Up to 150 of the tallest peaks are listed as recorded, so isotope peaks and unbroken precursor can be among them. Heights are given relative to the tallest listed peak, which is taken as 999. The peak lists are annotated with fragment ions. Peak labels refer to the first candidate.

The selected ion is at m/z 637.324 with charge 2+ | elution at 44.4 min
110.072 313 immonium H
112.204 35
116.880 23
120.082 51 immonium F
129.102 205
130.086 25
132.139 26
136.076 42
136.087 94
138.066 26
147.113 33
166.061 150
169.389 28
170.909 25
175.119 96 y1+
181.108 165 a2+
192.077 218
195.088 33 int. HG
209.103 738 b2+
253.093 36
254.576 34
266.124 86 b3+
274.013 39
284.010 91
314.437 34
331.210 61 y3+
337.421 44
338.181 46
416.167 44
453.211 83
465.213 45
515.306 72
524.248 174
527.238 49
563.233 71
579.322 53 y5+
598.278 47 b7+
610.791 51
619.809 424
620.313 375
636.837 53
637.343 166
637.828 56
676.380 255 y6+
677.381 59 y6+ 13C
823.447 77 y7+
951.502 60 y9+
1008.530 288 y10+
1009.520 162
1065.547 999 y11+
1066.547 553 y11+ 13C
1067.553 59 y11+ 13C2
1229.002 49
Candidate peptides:
1) AHGGGAFPFTVGR, probability 99%
Modifications: none; Elemental formula: C58H84N18O15; Calculated monoisotopic mass: 1272.6364 Da; Intensity explained: 56%; Protein: 2-amino-3-carboxymuconate-6-semialdehyde decarboxylase (ACMSD, Q8TDX5); Location: 223-235; Organism: Homo sapiens

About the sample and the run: The sample comes from Homo sapiens. Note that fragmentation was by HCD.